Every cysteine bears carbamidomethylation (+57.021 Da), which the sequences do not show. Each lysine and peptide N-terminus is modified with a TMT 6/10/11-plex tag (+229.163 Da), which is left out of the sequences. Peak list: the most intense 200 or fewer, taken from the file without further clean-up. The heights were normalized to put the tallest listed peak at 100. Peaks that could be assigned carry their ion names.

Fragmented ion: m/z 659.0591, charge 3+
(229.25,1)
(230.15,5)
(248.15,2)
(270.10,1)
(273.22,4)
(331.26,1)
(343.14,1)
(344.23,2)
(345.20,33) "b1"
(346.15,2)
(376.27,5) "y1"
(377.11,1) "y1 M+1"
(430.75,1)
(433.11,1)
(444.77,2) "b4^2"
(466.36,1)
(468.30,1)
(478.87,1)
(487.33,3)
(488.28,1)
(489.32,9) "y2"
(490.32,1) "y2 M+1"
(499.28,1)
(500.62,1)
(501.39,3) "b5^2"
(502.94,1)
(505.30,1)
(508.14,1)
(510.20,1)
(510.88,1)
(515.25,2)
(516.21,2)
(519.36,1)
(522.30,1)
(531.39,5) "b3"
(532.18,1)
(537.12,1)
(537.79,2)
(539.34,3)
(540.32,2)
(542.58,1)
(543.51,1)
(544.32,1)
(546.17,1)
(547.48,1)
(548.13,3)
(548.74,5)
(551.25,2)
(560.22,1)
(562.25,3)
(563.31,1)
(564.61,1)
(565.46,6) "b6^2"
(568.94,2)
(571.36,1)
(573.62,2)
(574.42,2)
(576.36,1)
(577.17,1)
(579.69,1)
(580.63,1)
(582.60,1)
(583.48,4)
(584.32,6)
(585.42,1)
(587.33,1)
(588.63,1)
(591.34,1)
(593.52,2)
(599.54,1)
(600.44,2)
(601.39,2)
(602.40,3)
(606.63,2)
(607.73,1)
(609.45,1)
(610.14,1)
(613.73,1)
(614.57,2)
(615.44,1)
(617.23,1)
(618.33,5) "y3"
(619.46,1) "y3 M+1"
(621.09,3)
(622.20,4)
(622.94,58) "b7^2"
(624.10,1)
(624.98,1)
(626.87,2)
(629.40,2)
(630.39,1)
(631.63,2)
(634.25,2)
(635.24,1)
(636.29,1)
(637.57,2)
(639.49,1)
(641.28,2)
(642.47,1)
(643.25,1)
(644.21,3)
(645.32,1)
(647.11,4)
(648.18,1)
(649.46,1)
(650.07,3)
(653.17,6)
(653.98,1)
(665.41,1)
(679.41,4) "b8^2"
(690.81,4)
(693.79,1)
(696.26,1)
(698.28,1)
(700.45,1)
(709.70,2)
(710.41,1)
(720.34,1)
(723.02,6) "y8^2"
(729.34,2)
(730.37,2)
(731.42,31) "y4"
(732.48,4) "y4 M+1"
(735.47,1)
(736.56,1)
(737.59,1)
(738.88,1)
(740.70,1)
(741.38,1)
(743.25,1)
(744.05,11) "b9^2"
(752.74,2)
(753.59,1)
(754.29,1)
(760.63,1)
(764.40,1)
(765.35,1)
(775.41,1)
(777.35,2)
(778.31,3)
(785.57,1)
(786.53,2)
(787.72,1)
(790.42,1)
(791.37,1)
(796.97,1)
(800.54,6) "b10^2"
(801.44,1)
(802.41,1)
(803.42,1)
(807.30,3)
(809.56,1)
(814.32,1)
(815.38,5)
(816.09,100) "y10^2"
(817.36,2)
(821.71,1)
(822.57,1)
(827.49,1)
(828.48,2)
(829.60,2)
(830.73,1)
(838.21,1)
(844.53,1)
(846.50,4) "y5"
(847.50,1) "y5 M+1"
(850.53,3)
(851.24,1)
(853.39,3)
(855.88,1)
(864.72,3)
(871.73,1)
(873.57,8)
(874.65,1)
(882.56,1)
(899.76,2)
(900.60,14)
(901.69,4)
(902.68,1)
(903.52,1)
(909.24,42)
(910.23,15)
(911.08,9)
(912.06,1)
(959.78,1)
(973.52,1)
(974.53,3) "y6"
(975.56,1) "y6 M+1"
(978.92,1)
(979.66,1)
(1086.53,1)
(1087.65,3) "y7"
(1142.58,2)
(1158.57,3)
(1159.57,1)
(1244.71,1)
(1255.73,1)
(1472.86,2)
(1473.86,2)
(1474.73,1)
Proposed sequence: N[+0.9840]GEKLQDLELK (0.99)
Calculated mass: 1974.1606 Da | Mass error: -2.6 ppm | Share of listed intensity explained: 46% | Cleavages seen: 9 of 10 | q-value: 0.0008 | Neutral mass: 1974.155 Da | Residues the ladder does not order: G2-E3

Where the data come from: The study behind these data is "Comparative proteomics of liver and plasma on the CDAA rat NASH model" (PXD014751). Biological source: Rattus norvegicus. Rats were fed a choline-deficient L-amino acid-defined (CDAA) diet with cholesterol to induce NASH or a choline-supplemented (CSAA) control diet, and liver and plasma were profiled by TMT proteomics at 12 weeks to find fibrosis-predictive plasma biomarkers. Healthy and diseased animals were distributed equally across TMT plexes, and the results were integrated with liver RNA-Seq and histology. Conditions of this sample: strain: Han Wistar (RjHan:WI); time: 12 weeks on diet; diet: CDAA and CSAA animals mixed in one TMT plex. Enzyme used for proteolysis: trypsin. Instrument: Orbitrap Fusion Lumos, CID. Low-resolution MS/MS; allow 0.5 m/z on fragment masses.